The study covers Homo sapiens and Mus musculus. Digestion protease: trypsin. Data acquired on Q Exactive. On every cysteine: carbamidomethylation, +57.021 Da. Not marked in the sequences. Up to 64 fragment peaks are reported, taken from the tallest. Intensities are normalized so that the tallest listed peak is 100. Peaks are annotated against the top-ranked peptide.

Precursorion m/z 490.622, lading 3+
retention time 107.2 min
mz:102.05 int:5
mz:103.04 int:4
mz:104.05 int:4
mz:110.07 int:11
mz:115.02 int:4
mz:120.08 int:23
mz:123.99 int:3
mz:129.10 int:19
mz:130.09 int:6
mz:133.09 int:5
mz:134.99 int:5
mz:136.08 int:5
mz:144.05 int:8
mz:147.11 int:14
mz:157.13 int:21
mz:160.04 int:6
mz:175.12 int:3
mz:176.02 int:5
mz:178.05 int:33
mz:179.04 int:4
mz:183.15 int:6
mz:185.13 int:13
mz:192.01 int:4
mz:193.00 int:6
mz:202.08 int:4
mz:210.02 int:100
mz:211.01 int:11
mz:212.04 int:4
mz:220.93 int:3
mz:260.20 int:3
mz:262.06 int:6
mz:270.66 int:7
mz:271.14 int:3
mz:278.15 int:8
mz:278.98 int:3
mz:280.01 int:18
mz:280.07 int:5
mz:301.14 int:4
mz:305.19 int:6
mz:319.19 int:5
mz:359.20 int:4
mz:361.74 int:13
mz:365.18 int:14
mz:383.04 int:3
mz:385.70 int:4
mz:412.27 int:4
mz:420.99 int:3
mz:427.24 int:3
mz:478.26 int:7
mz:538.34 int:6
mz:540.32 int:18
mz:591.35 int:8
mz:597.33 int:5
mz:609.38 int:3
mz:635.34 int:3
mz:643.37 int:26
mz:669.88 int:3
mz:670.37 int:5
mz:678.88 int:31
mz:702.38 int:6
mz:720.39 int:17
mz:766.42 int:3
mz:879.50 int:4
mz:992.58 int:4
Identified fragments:
y1: 147.11
y2: 278.15
y3: 365.18
y4: 478.26
y5: 591.35
y6: 720.39
y11 2+: 643.37
y12 2+: 678.88
b2: 185.13
b4: 412.27
b5: 540.32
b5 2+: 270.66
b6 2+: 319.19
b8: 879.50
b9: 992.58
y1-H2O: 129.10
y1-NH3: 130.09
y6-H2O: 702.38
y12-H2O 2+: 669.88
y12-NH3 2+: 670.37
a2: 157.13
AARQ internal: 427.24
E immonium: 102.05
M immonium: 104.05
Top candidate: LAARQPIELLSMK
How sure: almost certain, 99%
Modifications: none
Monoisotopic mass: 1468.8436 Da
Bond coverage: 11 of 12
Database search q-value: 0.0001
Order taken from the database: A3-R4